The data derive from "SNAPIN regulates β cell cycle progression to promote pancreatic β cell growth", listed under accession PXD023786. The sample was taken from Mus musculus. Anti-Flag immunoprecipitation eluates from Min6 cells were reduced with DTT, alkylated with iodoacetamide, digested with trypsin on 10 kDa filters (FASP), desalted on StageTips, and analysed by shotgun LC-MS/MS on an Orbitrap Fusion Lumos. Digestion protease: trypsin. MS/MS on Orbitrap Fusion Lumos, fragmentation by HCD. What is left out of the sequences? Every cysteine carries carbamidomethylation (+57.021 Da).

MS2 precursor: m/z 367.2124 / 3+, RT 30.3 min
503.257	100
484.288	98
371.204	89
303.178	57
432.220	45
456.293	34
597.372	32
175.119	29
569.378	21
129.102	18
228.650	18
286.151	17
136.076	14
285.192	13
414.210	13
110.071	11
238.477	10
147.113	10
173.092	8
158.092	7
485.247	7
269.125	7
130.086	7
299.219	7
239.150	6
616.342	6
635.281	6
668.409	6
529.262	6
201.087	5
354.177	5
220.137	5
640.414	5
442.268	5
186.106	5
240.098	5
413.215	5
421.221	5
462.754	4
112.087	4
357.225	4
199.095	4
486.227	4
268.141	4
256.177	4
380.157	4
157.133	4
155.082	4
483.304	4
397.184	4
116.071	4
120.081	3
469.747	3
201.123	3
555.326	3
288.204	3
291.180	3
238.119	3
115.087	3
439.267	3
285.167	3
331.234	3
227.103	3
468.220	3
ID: VRDLLAEQR
Reliability: 0.99
Mods: none
Precursor mass error: +0.7 ppm
Matched intensity: 73%
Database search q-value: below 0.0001
Species: Mus musculus
Precursor neutral mass: 1098.615 Da
Order not fixed by the main ion series: V1-R2
Labelled peaks: 112.087 imm. R-NH3, 120.081 b2-NH3++, 158.092 y1-NH3+, 173.092 int. AE-CO, 175.119 y1+, 186.106 b3++, 201.087 int. AE, 239.150 b2-NH3+, 256.177 b2+, 285.167 y2-H2O+, 286.151 y2-NH3+, 303.178 y2+, 354.177 b3-NH3+, 371.204 b3+, 414.210 y3-H2O+, 432.220 y3+, 456.293 a4+, 484.288 b4+, 485.247 y4-H2O+, 486.227 y4-NH3+, 503.257 y4+, 569.378 a5+, 597.372 b5+, 616.342 y5+, 640.414 a6+, 668.409 b6+